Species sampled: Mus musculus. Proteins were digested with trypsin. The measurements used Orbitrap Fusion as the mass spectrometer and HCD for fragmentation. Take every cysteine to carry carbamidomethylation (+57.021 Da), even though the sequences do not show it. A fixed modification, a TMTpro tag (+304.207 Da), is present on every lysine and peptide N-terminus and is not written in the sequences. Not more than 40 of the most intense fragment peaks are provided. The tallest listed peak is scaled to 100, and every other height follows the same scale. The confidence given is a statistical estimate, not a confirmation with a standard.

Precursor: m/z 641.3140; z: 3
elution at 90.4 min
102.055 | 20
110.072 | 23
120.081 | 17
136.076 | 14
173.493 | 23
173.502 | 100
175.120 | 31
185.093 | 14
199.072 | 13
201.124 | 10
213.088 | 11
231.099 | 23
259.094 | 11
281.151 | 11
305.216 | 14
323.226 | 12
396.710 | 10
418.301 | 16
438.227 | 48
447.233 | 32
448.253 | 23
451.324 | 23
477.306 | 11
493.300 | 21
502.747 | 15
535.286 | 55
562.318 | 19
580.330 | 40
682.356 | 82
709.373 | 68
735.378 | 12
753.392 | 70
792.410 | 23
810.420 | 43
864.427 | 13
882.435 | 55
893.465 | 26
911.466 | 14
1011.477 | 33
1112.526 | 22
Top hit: STSETTEEAFSSSVR
Est. probability: 0.99
Chemical formula: C73[13C]7H129N19[15N]2O33
Error: -1.8 ppm
Explained intensity: 66%
Backbone bonds with an ion: 11 of 14
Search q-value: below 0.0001
Neutral mass: 1920.920 Da
Residues whose order the peaks leave open: S1-T2, S12-V14
Marked peaks: 682.356 [y6]; 753.392 [y7]; 709.373 [b4]; 535.286 [y5]; 882.435 [y8]; 810.420 [b5]; 580.330 [b3]; 1011.477 [y9]; 175.120 [y1]; 893.465 [b6-H2O]; 231.099 [internal ET]; 448.253 [y4]; 792.410 [b5-H2O]; 1112.526 [y10]; 493.300 [b2]; 102.055 [immonium E]; 562.318 [b3-H2O]; 120.081 [immonium F]; 305.216 [whole tag]; 911.466 [b6]; 864.427 [y8-H2O]; 735.378 [y7-H2O]; 213.088 [internal ET-H2O]; 259.094 [internal EE]